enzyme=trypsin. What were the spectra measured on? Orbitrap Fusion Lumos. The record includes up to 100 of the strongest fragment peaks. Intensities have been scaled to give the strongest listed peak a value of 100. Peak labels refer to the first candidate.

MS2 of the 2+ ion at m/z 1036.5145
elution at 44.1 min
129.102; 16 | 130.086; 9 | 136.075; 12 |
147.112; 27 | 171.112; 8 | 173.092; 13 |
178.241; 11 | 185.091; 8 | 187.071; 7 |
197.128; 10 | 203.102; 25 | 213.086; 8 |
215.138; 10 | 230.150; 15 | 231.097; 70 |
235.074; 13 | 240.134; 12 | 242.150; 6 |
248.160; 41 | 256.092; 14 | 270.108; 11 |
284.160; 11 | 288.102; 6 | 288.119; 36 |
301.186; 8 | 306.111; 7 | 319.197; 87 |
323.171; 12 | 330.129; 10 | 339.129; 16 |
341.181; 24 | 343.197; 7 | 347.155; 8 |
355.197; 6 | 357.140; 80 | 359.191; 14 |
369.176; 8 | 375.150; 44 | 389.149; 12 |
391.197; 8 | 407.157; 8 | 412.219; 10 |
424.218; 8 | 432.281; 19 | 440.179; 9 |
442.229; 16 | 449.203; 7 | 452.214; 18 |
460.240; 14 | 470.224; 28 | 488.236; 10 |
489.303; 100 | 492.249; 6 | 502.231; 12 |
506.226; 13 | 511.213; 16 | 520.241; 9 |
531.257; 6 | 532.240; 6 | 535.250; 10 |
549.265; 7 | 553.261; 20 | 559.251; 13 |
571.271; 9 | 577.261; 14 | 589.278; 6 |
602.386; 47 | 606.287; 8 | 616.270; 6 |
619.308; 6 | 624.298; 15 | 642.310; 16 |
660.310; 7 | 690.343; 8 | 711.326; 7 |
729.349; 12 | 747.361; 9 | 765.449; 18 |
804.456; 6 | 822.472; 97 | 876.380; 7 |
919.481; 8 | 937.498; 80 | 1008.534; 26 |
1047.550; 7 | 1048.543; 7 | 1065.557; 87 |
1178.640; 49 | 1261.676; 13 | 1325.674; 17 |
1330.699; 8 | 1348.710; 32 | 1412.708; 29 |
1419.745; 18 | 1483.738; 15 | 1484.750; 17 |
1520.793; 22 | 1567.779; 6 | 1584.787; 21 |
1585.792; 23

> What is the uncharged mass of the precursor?
A neutral mass of 2071.014 Da follows from (m/z − 1.00728) × 2.

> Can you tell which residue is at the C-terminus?
It is lysine (K).

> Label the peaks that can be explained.
y5 489.30; y8 822.47; y11 1065.56; y3 319.20; y9 937.50; b4-H2O 357.14; b2 231.10; y12 1178.64; y6 602.39; b4 375.15; y2 248.16; b3 288.12; y14-CH4SO 1348.71; y14 1412.71; b5-H2O 470.22; y1 147.11; y10 1008.53; a2 203.10; y16 isotope 1585.79; y16-CH4SO 1520.79; y16 1584.79; y4 432.28; y7 765.45; y15-CH4SO 1419.75; y15 isotope 1484.75; y13 1325.67; y1-H2O 129.10; b7-H2O 642.31; y15 1483.74; y2-H2O 230.15; a5 460.24; int. GSIT 359.19; int. TA 173.09; y13-CH4SO 1261.68; int. SM[Oxidation] 235.07; imm Y 136.08; b3-H2O 270.11; b5 488.24; int. IT 215.14; int. IT-H2O 197.13; b6-H2O 571.27; y1-NH3 130.09; int. LG 171.11; b2-H2O 213.09; int. GYLG 391.20; y3-H2O 301.19; y9-H2O 919.48; a4 347.16; int. TASM[Oxidation] 407.16; int. GIAT 343.20; int. N[Deamidated]GYL 449.20; y11-H2O 1047.55; b9-H2O 876.38; int. EG 187.07; int. ASM[Oxidation] 306.11; b6 589.28; int. LGA 242.15; int. ASM[Oxidation]-H2O 288.10; y8-H2O 804.46

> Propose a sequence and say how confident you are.
#1 TEGSITASM[Oxidation]LGAN[Deamidated]GYLGIATK	99%